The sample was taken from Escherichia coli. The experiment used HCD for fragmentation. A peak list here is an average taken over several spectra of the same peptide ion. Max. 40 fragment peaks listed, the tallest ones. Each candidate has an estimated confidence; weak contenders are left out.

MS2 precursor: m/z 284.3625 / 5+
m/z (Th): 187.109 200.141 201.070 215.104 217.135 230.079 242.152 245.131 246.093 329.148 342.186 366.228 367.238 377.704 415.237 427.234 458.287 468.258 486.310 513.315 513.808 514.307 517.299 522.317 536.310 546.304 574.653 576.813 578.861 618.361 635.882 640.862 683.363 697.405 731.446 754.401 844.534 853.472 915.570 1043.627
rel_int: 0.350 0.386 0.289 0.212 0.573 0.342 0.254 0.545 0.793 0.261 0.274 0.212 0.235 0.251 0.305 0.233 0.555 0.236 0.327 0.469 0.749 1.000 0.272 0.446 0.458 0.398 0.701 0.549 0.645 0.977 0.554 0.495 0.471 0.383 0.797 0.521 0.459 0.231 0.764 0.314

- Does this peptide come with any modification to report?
  Yes. Mods: oxidation on M1.

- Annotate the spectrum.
  IQ internal 242.152 | y6^2+ 366.228 | NIQA internal 427.234 | y8^2+ 458.287 | y4-H2O 513.315 | y9-NH3^2+ 513.808 | y4-NH3 514.307 | y9^2+ 522.317 | y10^2+ 578.861 | y5 618.361 | y11^2+ 635.882 | y6 731.446 | y7 844.534 | y8 915.570 | y9 1043.627

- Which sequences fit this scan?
  M(+15.99)NIQALLSEKVR
Match confidence: high

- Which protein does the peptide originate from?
  Arginine--tRNA ligase (argS, P11875), residues 1 to 12.

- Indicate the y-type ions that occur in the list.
  y5, y6, y7, y8, y9, y10 and y11.